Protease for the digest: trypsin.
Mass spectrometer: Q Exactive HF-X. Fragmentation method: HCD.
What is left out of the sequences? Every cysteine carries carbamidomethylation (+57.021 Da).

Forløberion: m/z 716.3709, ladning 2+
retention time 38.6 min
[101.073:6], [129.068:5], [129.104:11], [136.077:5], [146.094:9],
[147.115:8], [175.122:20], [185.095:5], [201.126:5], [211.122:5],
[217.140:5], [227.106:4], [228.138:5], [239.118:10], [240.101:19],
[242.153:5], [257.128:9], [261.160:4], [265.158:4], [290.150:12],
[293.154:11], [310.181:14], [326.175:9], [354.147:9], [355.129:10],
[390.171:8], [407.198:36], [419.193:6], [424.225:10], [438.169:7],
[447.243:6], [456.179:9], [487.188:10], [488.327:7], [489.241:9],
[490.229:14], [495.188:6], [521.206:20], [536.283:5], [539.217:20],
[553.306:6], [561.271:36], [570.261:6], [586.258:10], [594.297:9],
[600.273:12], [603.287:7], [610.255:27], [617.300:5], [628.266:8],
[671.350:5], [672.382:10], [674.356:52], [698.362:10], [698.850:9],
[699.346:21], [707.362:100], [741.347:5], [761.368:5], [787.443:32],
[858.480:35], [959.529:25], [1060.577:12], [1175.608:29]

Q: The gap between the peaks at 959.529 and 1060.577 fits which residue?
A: A gap of 101.048 fits threonine (T), residue mass 101.048.

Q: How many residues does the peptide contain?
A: Length: 13 residues.

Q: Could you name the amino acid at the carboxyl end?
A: R (arginine).

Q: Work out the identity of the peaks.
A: 175.122 y1 +R; 290.150 y2 +D; 419.193 y3 +E; 490.229 y4 +A; 561.271 y5 +A; 674.356 y6 +I; 787.443 y7 +I; 858.480 y8 +A; 959.529 y9 +T; 1060.577 y10 +T; 1175.608 y11 +D; 257.128 b2 +QQ; 239.118 b2-H2O; 240.101 b2-NH3; 354.147 b3-H2O; 355.129 b3-NH3; 456.179 b4-NH3; 628.266 b6-NH3; 741.347 b7-NH3; 101.073 a1; 707.362 p-H2O 2+

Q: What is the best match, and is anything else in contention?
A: QQDTTAIIAAEDR
Confidence: 99%

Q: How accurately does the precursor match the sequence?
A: The m/z calculates to 716.3573, so the error is +18.9 ppm.